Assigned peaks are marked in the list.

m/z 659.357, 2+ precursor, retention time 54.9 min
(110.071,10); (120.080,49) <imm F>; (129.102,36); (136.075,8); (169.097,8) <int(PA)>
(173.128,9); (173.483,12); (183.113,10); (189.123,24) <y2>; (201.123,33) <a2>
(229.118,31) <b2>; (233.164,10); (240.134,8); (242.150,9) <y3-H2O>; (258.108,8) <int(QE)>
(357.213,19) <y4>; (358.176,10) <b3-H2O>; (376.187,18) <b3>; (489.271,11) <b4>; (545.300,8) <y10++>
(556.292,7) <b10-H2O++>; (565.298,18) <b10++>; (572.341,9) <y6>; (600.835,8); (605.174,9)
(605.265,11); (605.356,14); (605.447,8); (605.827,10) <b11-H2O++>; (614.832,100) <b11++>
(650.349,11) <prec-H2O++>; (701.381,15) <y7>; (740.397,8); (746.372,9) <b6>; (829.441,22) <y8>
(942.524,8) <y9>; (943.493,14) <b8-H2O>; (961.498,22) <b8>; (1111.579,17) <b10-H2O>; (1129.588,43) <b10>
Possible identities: {"EVFLQEKSPAVA": "very strong"}
PTMs: none
Monoisotopic mass: 1316.6976 Da
Explained intensity: 77%
Cleavages seen: 8 of 11
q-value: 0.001
Source protein: Ubiquitin-associated protein 2-like (UBAP2L, Q14157)
Protein's organism: Homo sapiens
Precursor neutral mass: 1316.699 Da

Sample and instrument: This one is from Homo sapiens. Conditions of this sample: run type: fraction series; strain: SK-N-MC expressing HLA-A*02:01; material: cells; health: Ewing sarcoma; treatment: interferon gamma; dose: 100 IU/mL; time: 24 h; extract: HLA class I peptides (bb7.2 immunoprecipitation); fraction: 7. Note that the peptides were measured with no protease digestion. The instrument was Orbitrap Fusion, and the fragmentation method was HCD.